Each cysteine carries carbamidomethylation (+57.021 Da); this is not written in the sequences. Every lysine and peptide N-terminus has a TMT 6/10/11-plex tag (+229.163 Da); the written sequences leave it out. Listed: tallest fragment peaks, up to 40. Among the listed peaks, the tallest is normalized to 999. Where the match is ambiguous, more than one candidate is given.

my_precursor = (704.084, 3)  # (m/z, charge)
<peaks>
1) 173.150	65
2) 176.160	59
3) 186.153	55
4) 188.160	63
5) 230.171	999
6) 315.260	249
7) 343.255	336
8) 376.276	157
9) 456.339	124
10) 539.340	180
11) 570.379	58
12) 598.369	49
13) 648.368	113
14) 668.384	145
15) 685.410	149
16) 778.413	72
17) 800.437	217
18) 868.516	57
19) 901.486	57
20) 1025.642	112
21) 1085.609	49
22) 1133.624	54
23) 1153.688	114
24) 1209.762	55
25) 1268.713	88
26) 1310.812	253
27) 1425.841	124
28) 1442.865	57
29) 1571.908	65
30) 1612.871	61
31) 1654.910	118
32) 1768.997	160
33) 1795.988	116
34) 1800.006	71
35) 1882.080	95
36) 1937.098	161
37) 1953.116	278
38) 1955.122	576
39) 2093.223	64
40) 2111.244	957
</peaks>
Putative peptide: ILNDDTALKEYK
Confidence in the match: 0.99
Calculated monoisotopic mass: 2109.2290 Da | Share of listed intensity explained: 51% | Cleavages seen: 10 of 11 | Protein: UV excision repair protein RAD23 homolog B (RAD23B, P54727) | Location: 52-63
Peak identities:
230.171  tag ion
343.255  b1
1310.812  y7
315.260  a1
800.437  b5
539.340  y2
376.276  y1
685.410  b4
668.384  y3
456.339  b2
1425.841  y8
1654.910  y10
1025.642  y4
1571.908  b10
570.379  b3
1442.865  b9
901.486  b6
1209.762  y6
1085.609  b8

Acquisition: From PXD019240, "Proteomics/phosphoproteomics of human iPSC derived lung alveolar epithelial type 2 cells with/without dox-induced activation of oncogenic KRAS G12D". Sample from Homo sapiens. Recorded for this sample: strain: iPSC line with NKX2-1 GFP and SFTPC tdTomato reporters; material: iPSC-derived alveolar epithelial type 2 cells; genotype: doxycycline-inducible KRAS G12D in AAVS1; extract: whole proteome; tmt mix: doxycycline vs vehicle. For digestion, trypsin was used. Run on Q Exactive HF-X. These are deconvoluted peaks, so an ion of higher charge, the precursor included, can appear at its 1+ m/z.